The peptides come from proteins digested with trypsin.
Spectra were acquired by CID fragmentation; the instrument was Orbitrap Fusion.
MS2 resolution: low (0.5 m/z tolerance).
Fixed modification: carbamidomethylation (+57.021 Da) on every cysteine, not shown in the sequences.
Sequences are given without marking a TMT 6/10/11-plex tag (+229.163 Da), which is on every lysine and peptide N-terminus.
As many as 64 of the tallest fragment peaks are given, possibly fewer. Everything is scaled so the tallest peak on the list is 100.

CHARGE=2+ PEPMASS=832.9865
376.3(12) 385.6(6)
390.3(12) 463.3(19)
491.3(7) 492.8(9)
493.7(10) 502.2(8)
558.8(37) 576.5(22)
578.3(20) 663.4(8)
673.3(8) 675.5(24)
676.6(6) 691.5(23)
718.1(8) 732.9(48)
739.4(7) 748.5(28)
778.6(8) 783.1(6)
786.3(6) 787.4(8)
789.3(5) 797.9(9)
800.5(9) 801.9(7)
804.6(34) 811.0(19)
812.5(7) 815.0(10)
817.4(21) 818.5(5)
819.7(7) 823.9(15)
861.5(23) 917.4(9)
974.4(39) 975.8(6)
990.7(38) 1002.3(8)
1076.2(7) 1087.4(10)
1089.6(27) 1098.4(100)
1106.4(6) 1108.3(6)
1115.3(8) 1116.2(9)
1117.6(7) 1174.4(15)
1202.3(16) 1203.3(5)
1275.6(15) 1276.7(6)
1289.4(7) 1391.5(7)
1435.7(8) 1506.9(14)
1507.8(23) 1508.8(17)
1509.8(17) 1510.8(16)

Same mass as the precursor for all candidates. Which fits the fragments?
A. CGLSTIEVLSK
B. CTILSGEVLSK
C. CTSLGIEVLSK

(C)
Matched b and y ions by option: 14 for A, 14 for B and 20 for C.

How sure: 99%
Ions assigned: y1 (376.3) | b1 (390.3) | y2 or a2 (463.3) | b2 (491.3) | y3 (576.5) | b3 (578.3) | a4 (663.4) | b4-H2O (673.3) | y4 (675.5) | y4 M+1 (676.6) | b4 (691.5) | b5 (748.5) | y5 (804.6) | precursor-H2O++ (823.9) | b6 (861.5) | y6 (917.4) | y7 (974.4) | b7 (990.7) | b8 (1089.6) | y10 (1275.6) | y10 M+1 (1276.7)